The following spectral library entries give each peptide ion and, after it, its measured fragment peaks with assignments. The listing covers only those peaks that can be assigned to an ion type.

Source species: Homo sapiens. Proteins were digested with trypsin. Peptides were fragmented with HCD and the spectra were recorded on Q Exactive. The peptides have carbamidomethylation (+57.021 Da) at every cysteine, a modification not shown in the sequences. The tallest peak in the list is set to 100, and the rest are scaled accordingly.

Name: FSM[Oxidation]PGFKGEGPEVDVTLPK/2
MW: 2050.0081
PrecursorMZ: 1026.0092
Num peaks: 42
120.0808 4 F immonium
129.1021 15 y1-H2O
130.0861 4 y1-NH3
147.1125 11 y1
155.0815 3 internal PG
226.1548 16 y2-H2O
244.1653 100 y2
302.1491 4 internal PGF
357.2491 9 y3
364.1315 4 b3-H2O
382.1429 7 b3
430.2440 10 internal PGFK
458.2957 8 y4
557.3635 9 y5
616.3061 3 internal PGFKGE
619.2880 4 b6-CH4SO
640.7825 4 b12++
665.2745 3 b6-H2O
672.3912 4 y6
683.2842 5 b6
747.8311 13 b14++
771.4614 3 y7
797.3654 5 b15++
835.4413 32 y16++
838.8825 9 b16-H2O++
876.9563 5 y17-CH4SO++
908.9602 5 y17++
933.4486 4 b9-CH4SO
994.0096 50 p-CH4SO++
997.4424 6 b9
1017.0043 5 p-H2O++
1017.5050 7 p-NH3++
1054.5763 10 y10
1240.6384 27 y12
1280.5548 4 b12
1368.7346 11 y13
1379.6328 4 b13
1430.6510 4 b14-CH4SO
1494.6570 5 b14
1669.8833 11 y16
1743.8647 8 b17-CH4SO
1807.8505 8 b17
Assignment confidence: near certain, 99%

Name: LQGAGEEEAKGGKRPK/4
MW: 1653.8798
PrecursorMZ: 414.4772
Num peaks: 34
101.0711 34 Q immonium
102.0552 19 E immonium
129.0656 18 internal GA
129.1020 58 y1-H2O
130.0860 15 y1-NH3
147.1124 23 y1
159.0760 14 internal GE-CO
169.0607 5 internal GE-H2O
186.0875 6 internal QG
187.0710 20 internal GE
200.1396 5 internal AK
225.1230 9 b2-NH3
241.0817 5 internal EE-H2O
242.1498 12 b2
244.1650 10 y2
259.0927 5 internal EE
299.1719 5 b3
316.1139 5 internal GEE
385.7542 6 y7++
400.2673 8 y3
421.2708 14 y8++
476.7857 11 y9-H2O++
485.7912 12 y9++
541.3076 17 y10-H2O++
550.3130 29 y10++
585.3842 7 y5
605.8291 8 y11-H2O++
614.8346 13 y11++
634.3403 12 y12-H2O++
642.4025 46 y6
643.3461 100 y12++
707.3765 5 y14++
770.4945 12 y7
841.5356 8 y8
Assignment confidence: near certain, 99%

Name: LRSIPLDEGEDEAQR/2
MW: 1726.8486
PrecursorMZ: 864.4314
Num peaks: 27
173.1282 87 internal SI-CO
175.1187 36 y1
200.1027 8 internal AQ
201.1231 52 internal SI
253.1653 16 b2-NH3
270.1929 10 b2
340.1975 11 b3-NH3
374.2138 19 y3
470.3071 17 b4
503.2561 56 y4
618.2795 10 y5
629.7806 8 y11++
795.4698 100 b7
804.3442 21 y7
855.4227 26 p-H2O++
915.3782 7 y8-H2O
924.5121 14 b8
933.3879 79 y8
1048.4146 9 y9
1110.5826 9 b10
1225.6039 47 b11
1258.5505 52 y11
1354.6493 20 b12
1371.6361 7 y12
1425.6815 8 b13
1458.6667 22 y13
1553.7399 15 b14
Assignment confidence: near certain, 99%

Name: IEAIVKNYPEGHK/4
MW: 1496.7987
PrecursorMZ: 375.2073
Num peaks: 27
102.0551 14 E immonium
110.0714 26 H immonium
129.1021 100 y1-H2O
130.0860 16 y1-NH3
136.0755 78 Y immonium
147.1125 21 y1
215.1389 22 a2
243.1331 15 b2
275.1417 6 y5-H2O++
284.1473 11 y5++
306.1204 7 internal EGH-H2O
314.1705 15 b3
324.1292 8 internal EGH
341.1927 21 y3
421.1815 9 internal PEGH
452.2245 13 y4-H2O
470.2347 16 y4
477.7427 6 y8-H2O++
486.7464 12 y8++
536.2823 12 y9++
549.2765 11 y5-H2O
567.2870 57 y5
730.3495 9 y6
768.4597 6 b7
826.3848 6 y7-H2O
844.3929 19 y7
972.4828 7 y8
Assignment confidence: near certain, 99%

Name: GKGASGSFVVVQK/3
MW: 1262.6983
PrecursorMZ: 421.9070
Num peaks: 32
101.0712 11 Q immonium
120.0808 100 F immonium
129.0657 4 internal GA
129.1021 78 y1-H2O
130.0861 10 y1-NH3
147.1125 16 y1
171.1489 18 internal VV-CO
186.1235 10 b2
199.1438 15 internal VV
219.1489 9 internal FV-CO
228.1340 17 internal VQ
237.1569 4 y4++
247.1432 5 internal FV
257.1604 24 y2-H2O
258.1446 41 y2-NH3
275.1710 26 y2
327.2026 8 internal VVQ
346.2122 3 internal FVV
374.2390 40 y3
401.2134 5 b5
440.2246 3 b6-H2O
458.2344 8 b6
473.3073 68 y4
527.2559 17 b7-H2O
545.2664 23 b7
572.3750 31 y5
664.3396 6 a8
674.3240 13 b8-H2O
692.3342 26 b8
719.4435 6 y6
773.3912 3 b9-H2O
791.4003 8 b9
Assignment confidence: near certain, 98%

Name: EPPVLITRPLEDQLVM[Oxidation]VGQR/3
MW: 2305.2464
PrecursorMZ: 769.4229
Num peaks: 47
102.0552 3 a1
169.1332 100 internal PV-CO
175.1188 8 y1
197.1283 31 internal PV
199.1075 31 a2
209.0918 34 b2-H2O
227.1024 9 b2
306.1444 16 b3-H2O
310.2121 13 internal PVL
360.1982 10 y3
371.2397 4 internal ITR
405.2125 39 b4-H2O
459.2664 10 y4
518.2965 19 b5-H2O
542.3036 11 y5-CH4SO
606.3015 17 y5
641.3717 13 y6-CH4SO
680.4443 4 internal PVLITR
705.3626 16 y6
726.4067 11 y19+++
746.9131 4 y13-CH4SO++
754.4554 6 y7-CH4SO
778.9120 7 y13++
797.4372 27 y14-CH4SO++
818.4536 8 y7
829.4361 39 y14++
853.9788 45 y15-CH4SO++
877.4716 5 y15-NH3++
882.5142 9 y8-CH4SO
885.9778 60 y15++
888.5280 6 b8-H2O
910.5211 44 y16-CH4SO++
933.5161 3 y16-H2O++
934.0104 6 y16-NH3++
942.5201 57 y16++
946.5120 11 y8
960.0546 13 y17-CH4SO++
992.0547 15 y17++
997.5425 3 y9-CH4SO
1008.5813 59 y18-CH4SO++
1031.5743 3 y18-H2O++
1040.5806 54 y18++
1061.5380 4 y9
1336.7203 5 y12-CH4SO
1342.7357 5 b12-H2O
1400.7206 5 y12
1470.7942 5 b13-H2O
Assignment confidence: near certain, 99%